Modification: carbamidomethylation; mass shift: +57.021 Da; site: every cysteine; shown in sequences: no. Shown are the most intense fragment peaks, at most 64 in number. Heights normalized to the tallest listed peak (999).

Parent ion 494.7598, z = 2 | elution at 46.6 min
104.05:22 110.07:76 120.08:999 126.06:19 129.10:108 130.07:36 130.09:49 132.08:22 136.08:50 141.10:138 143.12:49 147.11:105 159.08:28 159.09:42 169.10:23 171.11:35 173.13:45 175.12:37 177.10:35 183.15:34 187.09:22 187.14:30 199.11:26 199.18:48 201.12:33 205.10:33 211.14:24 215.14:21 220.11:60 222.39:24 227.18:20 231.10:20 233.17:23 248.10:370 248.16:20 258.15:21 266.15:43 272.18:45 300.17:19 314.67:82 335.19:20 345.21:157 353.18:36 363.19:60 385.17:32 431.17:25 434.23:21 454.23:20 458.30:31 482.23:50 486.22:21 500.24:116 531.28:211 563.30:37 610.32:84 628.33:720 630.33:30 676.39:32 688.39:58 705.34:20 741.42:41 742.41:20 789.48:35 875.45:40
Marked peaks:
y1 +K	147.11
y3 +SE	363.19
y4 +A	434.23
y5 +P	531.28
y6 +P	628.33
y6++	314.67
y7 +L	741.42
b2 +(+43.01)-GF	248.10
y1-H2O	129.10
y1-NH3	130.09
y2-H2O	258.15
y6-H2O	610.32
a2	220.11
internal PA-CO	141.10
internal AS	159.08
internal PA	169.10
internal LP-CO	183.15
internal LP	211.14
internal PPA	266.15
internal PPAS	353.18
internal PASE	385.17
internal PPASE	482.23
F immonium	120.08
Peptide call: (+43.01)-GFLPPASEK (confident)
Elemental formula: C45H69N11O14 | Calculated monoisotopic mass: 987.5025 Da | Precursor mass error: +2.5 ppm | Observed mass: 987.505 Da

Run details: Sample species: Homo sapiens. Recorded for this sample: material: liver tissue; method: LC-MS/MS, Q Exactive HF. Protein digestion was performed with trypsin. Ion dissociation was performed by HCD.